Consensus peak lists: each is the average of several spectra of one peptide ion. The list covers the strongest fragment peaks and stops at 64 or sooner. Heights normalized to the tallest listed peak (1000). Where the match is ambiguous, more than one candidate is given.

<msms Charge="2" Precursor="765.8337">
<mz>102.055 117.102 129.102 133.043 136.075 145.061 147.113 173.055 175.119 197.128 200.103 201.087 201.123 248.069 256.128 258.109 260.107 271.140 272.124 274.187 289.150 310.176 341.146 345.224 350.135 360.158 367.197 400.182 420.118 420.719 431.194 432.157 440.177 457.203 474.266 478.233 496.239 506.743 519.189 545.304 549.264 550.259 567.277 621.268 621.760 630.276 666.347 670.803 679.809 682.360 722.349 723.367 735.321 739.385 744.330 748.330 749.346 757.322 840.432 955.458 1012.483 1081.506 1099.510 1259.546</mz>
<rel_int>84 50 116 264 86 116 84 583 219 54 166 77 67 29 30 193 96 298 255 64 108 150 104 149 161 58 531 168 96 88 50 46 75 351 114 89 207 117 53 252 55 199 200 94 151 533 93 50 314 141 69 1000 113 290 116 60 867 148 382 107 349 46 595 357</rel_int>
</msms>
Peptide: (carb)-EVC(cam)SGDTGHAEAVR, probability 99%
Chemical formula: C59H95N21O25S | Calculated mass: 1529.6529 Da | Source protein: Peptide methionine sulfoxide reductase MsrA (msrA, P0A744) | Residues: 85-98
Peak assignments:
m/z 102.055: immonium E
m/z 133.043: immonium C(cam)
m/z 145.061: a1+
m/z 173.055: b1+
m/z 175.119: y1+
m/z 201.087: int AE
m/z 248.069: int C(cam)S
m/z 260.107: int VC(cam)
m/z 272.124: b2+
m/z 274.187: y2+
m/z 345.224: y3+
m/z 420.118: int C(cam)SGD
m/z 420.719: y8++
m/z 432.157: b3+
m/z 474.266: y4+
m/z 478.233: y9++
m/z 506.743: y10++
m/z 519.189: b4+
m/z 545.304: y5+
m/z 550.259: y11++
m/z 621.268: y12-H2O++
m/z 621.760: y12-NH3++
m/z 630.276: y12++
m/z 670.803: y13-H2O++
m/z 679.809: y13++
m/z 682.360: y6+
m/z 739.385: y7+
m/z 757.322: precursor-NH3++
m/z 840.432: y8+
m/z 955.458: y9+
m/z 1012.483: y10+
m/z 1081.506: y11-H2O+
m/z 1099.510: y11+
m/z 1259.546: y12+

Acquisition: Sample: Escherichia coli. The data were collected using HCD fragmentation.